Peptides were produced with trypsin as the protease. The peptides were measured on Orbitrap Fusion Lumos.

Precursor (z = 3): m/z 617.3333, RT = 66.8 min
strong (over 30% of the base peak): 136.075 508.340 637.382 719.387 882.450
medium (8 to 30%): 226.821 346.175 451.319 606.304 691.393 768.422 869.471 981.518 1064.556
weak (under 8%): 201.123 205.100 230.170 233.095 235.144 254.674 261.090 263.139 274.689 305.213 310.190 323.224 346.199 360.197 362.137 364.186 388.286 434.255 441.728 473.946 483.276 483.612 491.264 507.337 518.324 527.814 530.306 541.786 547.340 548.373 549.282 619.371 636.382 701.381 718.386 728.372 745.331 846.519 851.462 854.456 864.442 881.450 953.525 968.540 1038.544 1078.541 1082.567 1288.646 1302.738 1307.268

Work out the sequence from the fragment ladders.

Neutral mass 1848.978 Da (precursor m/z 617.3333, 3+).

Beginning at water plus a proton (19.018), read the y ions from the C-terminus:
y1 451.319: +432.301 = K(+304.21)
y2 508.340: +57.021 = G
y3 637.382: +129.042 = E
y4 768.422: +131.040 = M
y5 869.471: +101.049 = T
y6 968.540: +99.069 = V
From the final y ion to the whole peptide (MH+): 881.45 = residues not identified by this step

b-ion ladder, read starting at the N-terminus, from a single proton (1.007):
b1 434.255: +433.248 = E with the terminal +304.21
b2 549.282: +115.027 = D
b3 606.304: +57.022 = G
b4 719.387: +113.083 = L/I
b5 882.450: +163.063 = Y
b6 981.518: +99.068 = V
b7 1082.567: +101.049 = T

The peptide comes out as (tmtpro)-EDGIYVTMEGK(tmtpro), calculated mass 1848.979 Da. The mass differences alone cannot distinguish L from I.

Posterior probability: 99%
Annotation:
m/z 451.319: y1
m/z 508.340: y2
m/z 254.674: y2++
m/z 637.382: y3
m/z 768.422: y4
m/z 869.471: y5
m/z 968.540: y6
m/z 434.255: b1
m/z 549.282: b2
m/z 606.304: b3
m/z 719.387: b4
m/z 882.450: b5
m/z 981.518: b6
m/z 1082.567: b7
m/z 619.371: y3-H2O
m/z 310.190: y3-H2O++
m/z 851.462: y5-H2O
m/z 701.381: b4-H2O
m/z 864.442: b5-H2O
m/z 1064.556: b7-H2O
m/z 691.393: a4
m/z 854.456: a5
m/z 953.525: a6
m/z 201.123: internal VT
m/z 205.100: internal TM-CO
m/z 233.095: internal TM
m/z 235.144: internal YV-CO
m/z 261.090: internal ME
m/z 263.139: internal YV
m/z 346.175: internal YVT-H2O
m/z 362.137: internal TME
m/z 364.186: internal YVT
m/z 136.075: imm. Y
m/z 305.213: tag ion